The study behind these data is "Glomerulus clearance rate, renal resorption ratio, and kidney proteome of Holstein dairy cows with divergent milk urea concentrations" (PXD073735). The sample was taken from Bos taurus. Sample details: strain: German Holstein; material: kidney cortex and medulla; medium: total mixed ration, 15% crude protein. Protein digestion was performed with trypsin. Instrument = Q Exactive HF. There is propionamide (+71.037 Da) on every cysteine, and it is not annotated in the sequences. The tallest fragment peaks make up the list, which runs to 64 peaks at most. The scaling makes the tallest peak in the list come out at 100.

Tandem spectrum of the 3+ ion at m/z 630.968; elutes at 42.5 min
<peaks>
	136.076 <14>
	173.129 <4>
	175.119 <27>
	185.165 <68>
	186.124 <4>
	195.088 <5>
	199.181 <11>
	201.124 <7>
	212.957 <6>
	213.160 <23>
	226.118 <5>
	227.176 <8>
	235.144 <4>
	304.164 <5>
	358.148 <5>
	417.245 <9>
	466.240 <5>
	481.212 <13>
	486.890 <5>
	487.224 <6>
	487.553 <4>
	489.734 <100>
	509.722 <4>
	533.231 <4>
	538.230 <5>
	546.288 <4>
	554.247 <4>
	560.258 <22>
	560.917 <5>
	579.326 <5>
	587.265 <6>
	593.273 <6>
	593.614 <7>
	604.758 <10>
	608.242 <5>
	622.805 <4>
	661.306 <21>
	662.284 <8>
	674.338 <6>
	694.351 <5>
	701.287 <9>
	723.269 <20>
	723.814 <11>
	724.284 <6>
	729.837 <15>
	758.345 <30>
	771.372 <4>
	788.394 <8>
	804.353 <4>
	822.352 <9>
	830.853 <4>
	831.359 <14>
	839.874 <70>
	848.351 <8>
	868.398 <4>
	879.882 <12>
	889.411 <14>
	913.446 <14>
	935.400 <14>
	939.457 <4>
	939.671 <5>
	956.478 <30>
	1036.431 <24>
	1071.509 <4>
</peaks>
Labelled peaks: 175.119 y1 | 304.164 y2 | 417.245 y3 | 546.288 y4 | 674.338 y5 | 788.394 y6 | 956.478 y8 | 1071.509 y9 | 604.758 y10(2+) | 661.306 y11(2+) | 729.837 y12(2+) | 758.345 y13(2+) | 839.874 y14(2+) | 889.411 y15(2+) | 593.273 y15(3+) | 213.160 b2 | 771.372 y6-17 | 939.457 y8-17 | 831.359 y14-17(2+) | 185.165 a2 | 195.088 int. GH | 358.148 int. YGH | 136.076 imm. Y
Sequences that fit:
1. IVYGHLDDPANQEIER + a sodium ion in place of a proton (+21.982 Da) (site open), very likely, 90%
Protein: Aconitate hydratase, mitochondrial (ACO2, P20004)
Position in protein: 69-84